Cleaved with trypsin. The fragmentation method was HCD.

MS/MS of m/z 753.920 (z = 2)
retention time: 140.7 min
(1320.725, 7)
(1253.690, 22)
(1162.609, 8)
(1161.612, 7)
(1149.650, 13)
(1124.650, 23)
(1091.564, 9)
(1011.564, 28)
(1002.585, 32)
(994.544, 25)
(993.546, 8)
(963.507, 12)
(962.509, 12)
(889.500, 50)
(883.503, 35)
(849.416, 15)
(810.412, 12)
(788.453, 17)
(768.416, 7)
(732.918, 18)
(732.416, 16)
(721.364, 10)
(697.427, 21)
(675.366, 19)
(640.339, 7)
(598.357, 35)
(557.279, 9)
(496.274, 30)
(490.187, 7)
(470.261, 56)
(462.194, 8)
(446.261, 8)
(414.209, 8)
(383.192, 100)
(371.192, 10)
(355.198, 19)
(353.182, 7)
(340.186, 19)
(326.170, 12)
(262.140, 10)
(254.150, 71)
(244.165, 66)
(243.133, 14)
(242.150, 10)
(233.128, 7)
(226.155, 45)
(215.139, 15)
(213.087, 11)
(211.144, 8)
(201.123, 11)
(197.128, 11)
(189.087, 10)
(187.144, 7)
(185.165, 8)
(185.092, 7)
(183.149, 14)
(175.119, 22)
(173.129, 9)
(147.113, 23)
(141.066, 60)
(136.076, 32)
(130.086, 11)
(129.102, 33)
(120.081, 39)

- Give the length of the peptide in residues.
  Residue count: 12.

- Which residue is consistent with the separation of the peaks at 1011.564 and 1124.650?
  gap=113.086; residue=leucine or isoleucine (L/I); residue mass=113.084

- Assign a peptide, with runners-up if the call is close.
  (carb)-PIEIQWVKPEPK
Conf.: high
Alternative assignments: n/a

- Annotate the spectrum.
  147.11  y1 +K
244.17  y2 +P
470.26  y4 +PE
598.36  y5 +K
697.43  y6 +V
883.50  y7 +W
1011.56  y8 +Q
1124.65  y9 +I
1253.69  y10 +E
141.07  b1 +(carb)-P
254.15  b2 +I
383.19  b3 +E
496.27  b4 +I
810.41  b6 +QW
129.10  y1-H2O
130.09  y1-NH3
993.55  y8-H2O
994.54  y8-NH3
226.16  a2
355.20  a3
215.14  internal IE-CO
242.15  internal IQ
243.13  internal IE
353.18  internal EIQ-H2O
371.19  internal EIQ

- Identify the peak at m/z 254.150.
  m/z: 254.150 | Ion: b2 | Description: the first 2 residues (PI), charge 1+